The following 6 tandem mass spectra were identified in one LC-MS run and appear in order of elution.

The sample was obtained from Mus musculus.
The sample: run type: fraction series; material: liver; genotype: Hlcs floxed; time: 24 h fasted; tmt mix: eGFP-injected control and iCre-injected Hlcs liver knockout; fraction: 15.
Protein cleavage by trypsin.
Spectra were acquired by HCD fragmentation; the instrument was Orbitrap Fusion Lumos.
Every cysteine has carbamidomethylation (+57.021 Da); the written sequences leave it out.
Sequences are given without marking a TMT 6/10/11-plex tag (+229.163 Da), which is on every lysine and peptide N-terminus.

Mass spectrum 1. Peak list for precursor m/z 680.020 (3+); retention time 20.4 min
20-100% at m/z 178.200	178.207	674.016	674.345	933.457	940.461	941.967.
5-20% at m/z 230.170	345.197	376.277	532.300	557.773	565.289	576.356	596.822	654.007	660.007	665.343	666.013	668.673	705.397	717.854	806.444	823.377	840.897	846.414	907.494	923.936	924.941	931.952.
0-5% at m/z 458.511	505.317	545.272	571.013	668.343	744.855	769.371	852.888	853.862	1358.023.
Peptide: DRSEEERTTEAEK
Est. probability: 99%
Mods: only the fixed ones | Calculated monoisotopic mass: 2037.0380 Da | Cleavages seen: 9 of 12 | Observed mass: 2037.038 Da
Peak identities: 376.28 is y1 | 505.32 is y2 | 576.36 is y3 | 705.40 is y4 | 806.44 is y5 | 907.49 is y6 | 532.30 is y7^2+ | 596.82 is y8^2+ | 565.29 is y12^3+ | 345.20 is b1 | 846.41 is b5 | 557.77 is b7-NH3^2+ | 823.38 is b12-NH3^2+ | 674.02 is p-H2O^3+ | 674.35 is p-NH3^3+ | 230.17 is intact tag

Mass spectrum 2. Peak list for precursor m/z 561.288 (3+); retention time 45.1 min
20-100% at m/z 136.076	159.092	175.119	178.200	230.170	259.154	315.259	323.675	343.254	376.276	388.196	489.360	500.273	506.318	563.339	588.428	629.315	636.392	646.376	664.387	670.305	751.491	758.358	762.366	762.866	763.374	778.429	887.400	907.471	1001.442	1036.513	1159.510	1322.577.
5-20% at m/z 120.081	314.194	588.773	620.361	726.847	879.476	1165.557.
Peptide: LYGTNEEEWRR
Est. probability: 99%
Mods: only the fixed ones | Calculated monoisotopic mass: 1680.8423 Da | Cleavages seen: 9 of 10 | Observed mass: 1680.842 Da
Peak identities: 175.12 is y1 | 259.15 is y3^2+ | 323.68 is y4^2+ | 388.20 is y5^2+ | 588.77 is y9^2+ | 670.31 is y10^2+ | 343.25 is b1 | 506.32 is b2 | 563.34 is b3 | 664.39 is b4 | 778.43 is b5 | 907.47 is b6 | 1036.51 is b7 | 1165.56 is b8 | 314.19 is y2-NH3 | 500.27 is y3-NH3 | 629.32 is y4-NH3 | 758.36 is y5-NH3 | 887.40 is y6-NH3 | 1001.44 is y7-NH3 | 1159.51 is y9-NH3 | 1322.58 is y10-NH3 | 646.38 is b4-H2O | 315.26 is a1 | 636.39 is a4 | 879.48 is a6 | 136.08 is imm Y | 159.09 is imm W | 230.17 is intact tag

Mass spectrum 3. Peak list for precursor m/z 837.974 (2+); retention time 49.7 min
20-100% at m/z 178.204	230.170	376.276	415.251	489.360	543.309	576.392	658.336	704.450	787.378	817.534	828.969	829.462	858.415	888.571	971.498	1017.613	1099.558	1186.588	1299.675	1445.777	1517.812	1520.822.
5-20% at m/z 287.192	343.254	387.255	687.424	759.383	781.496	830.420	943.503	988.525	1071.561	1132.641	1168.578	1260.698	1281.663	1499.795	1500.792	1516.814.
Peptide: GQQDEALQSLK
Est. probability: 99%
Mods: only the fixed ones | Calculated monoisotopic mass: 1673.9354 Da | Cleavages seen: 10 of 10 | Observed mass: 1673.933 Da
Peak identities: 376.28 is y1 | 489.36 is y2 | 576.39 is y3 | 704.45 is y4 | 817.53 is y5 | 888.57 is y6 | 1017.61 is y7 | 1132.64 is y8 | 1260.70 is y9 | 287.19 is b1 | 415.25 is b2 | 543.31 is b3 | 658.34 is b4 | 787.38 is b5 | 858.42 is b6 | 971.50 is b7 | 1099.56 is b8 | 1186.59 is b9 | 1299.68 is b10 | 687.42 is y4-NH3 | 1168.58 is b9-H2O | 1281.66 is b10-H2O | 387.26 is a2 | 759.38 is a5 | 830.42 is a6 | 943.50 is a7 | 1071.56 is a8 | 828.97 is p-H2O^2+ | 829.46 is p-NH3^2+ | 230.17 is intact tag

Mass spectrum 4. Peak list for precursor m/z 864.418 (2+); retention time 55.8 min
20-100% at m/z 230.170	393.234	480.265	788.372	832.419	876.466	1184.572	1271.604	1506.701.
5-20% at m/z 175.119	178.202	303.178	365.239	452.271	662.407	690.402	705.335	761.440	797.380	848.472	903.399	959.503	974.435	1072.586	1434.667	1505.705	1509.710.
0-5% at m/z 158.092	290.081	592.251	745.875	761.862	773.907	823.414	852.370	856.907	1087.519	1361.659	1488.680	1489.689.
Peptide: YSPIADM[Oxidation]LCEAGR
Est. probability: 99%
Mods: oxidation on M7 | Calculated monoisotopic mass: 1726.8221 Da | Cleavages seen: 9 of 12 | Observed mass: 1726.821 Da
Peak identities: 175.12 is y1 | 303.18 is y3 | 592.25 is y5 | 705.34 is y6 | 852.37 is y7 | 393.23 is b1 | 480.27 is b2 | 690.40 is b4 | 761.44 is b5 | 876.47 is b6 | 158.09 is y1-NH3 | 788.37 is y7-CH4SO | 903.40 is y8-CH4SO | 974.44 is y9-CH4SO | 1087.52 is y10-CH4SO | 1184.57 is y11-CH4SO | 1271.60 is y12-CH4SO | 959.50 is b7-CH4SO | 1072.59 is b8-CH4SO | 1361.66 is b10-CH4SO | 365.24 is a1 | 452.27 is a2 | 662.41 is a4 | 848.47 is a6 | 832.42 is p-CH4SO^2+ | 230.17 is intact tag

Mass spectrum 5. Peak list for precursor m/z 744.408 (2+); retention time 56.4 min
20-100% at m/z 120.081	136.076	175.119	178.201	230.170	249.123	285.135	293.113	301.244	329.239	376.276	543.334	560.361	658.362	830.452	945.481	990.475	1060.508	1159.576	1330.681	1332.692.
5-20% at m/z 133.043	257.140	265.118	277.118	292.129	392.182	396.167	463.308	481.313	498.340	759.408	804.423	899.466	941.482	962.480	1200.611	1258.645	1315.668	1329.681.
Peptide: VVDDTACPLLR
Est. probability: 99%
Mods: only the fixed ones | Calculated monoisotopic mass: 1486.8017 Da | Cleavages seen: 9 of 10 | Observed mass: 1486.801 Da
Peak identities: 175.12 is y1 | 498.34 is y4 | 945.48 is y8 | 1060.51 is y9 | 1159.58 is y10 | 329.24 is b1 | 543.33 is b3 | 658.36 is b4 | 759.41 is b5 | 830.45 is b6 | 990.48 is b7 | 1200.61 is b9 | 481.31 is y4-NH3 | 301.24 is a1 | 962.48 is a7 | 133.04 is imm C(cam) | 230.17 is intact tag

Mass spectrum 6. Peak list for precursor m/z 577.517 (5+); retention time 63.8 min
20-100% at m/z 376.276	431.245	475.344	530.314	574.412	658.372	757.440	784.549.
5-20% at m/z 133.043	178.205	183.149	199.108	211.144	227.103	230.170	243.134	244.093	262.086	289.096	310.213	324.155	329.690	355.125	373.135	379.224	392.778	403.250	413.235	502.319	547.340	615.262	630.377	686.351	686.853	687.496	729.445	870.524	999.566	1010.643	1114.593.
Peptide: GGSVQVLEDQELTCQPEPLVVK
Est. probability: 99%
Mods: only the fixed ones | Calculated monoisotopic mass: 2882.5465 Da | Cleavages seen: 13 of 21 | Observed mass: 2882.549 Da
Peak identities: 376.28 is y1 | 475.34 is y2 | 574.41 is y3 | 687.50 is y4 | 784.55 is y5 | 392.78 is y5^2+ | 1010.64 is y7 | 431.25 is b3 | 530.31 is b4 | 658.37 is b5 | 757.44 is b6 | 870.52 is b7 | 999.57 is b8 | 1114.59 is b9 | 413.24 is b3-H2O | 403.25 is a3 | 502.32 is a4 | 630.38 is a5 | 729.45 is a6 | 183.15 is int(PL-CO) | 199.11 is int(PE-CO) | 211.14 is int(PL) | 227.10 is int(PE) | 243.13 is int(LE) | 244.09 is int(DQ) | 262.09 is int(TC) | 289.10 is int(CQ) | 310.21 is int(PLV) | 324.16 is int(PEP) | 355.13 is int(EDQ-H2O) | 373.14 is int(EDQ) | 133.04 is imm C(cam) | 230.17 is intact tag